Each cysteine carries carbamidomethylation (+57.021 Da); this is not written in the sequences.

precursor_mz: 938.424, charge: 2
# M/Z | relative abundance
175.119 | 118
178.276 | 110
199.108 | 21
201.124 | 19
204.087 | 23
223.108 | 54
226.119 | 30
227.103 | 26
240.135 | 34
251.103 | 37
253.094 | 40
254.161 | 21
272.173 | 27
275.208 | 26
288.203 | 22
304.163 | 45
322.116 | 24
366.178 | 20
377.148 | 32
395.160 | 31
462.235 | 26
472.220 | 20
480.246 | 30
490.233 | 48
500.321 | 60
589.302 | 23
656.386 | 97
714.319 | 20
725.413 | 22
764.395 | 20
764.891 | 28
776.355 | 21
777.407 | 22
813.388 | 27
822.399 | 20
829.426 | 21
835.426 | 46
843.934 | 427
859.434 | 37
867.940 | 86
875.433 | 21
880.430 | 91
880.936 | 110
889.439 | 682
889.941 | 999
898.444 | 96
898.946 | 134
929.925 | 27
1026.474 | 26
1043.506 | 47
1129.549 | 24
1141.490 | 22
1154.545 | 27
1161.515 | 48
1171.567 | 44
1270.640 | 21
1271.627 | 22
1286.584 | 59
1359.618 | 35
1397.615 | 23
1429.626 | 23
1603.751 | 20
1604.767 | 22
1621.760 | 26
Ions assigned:
175.119  y(1)
304.163  y(2)
656.386  y(5)
1141.490  y(9)
813.388  y(14)(2+)
251.103  b(2)
395.160  b(4)
822.399  b(8)
725.413  y(6)-98
1043.506  y(9)-98
1171.567  y(10)-98
1270.640  y(11)-98
776.355  y(13)-17(2+)
764.395  y(14)-98(2+)
377.148  b(4)-18
490.233  b(5)-18
589.302  b(6)-18
875.433  b(9)-18
1603.751  b(15)-98
223.108  a(2)
889.439  precursor-98(2+)
929.925  precursor-17(2+)
764.891  y(14)-98(2+) iso1
889.941  precursor-98(2+) iso1
1271.627  y(11)-98 iso1
1604.767  b(15)-98 iso1
Interpretation: SYGSLVQSACS(ph)PVRER
Confidence: 0.98
PTMs: phosphorylation on S11; Chemical formula: C74H123N24O29PS; Calculated monoisotopic mass: 1874.8346 Da; Order not shown by the fragments: S1-Y2, G3-S4, L5-Q7, A9-S11, P12-R14

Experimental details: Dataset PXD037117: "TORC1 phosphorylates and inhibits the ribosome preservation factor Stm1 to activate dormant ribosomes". Organisms in this study: Saccharomyces cerevisiae and Homo sapiens. The sample: extract: phosphopeptides (Fe(III)-IMAC enrichment). For these measurements the instrument was Orbitrap Fusion Lumos.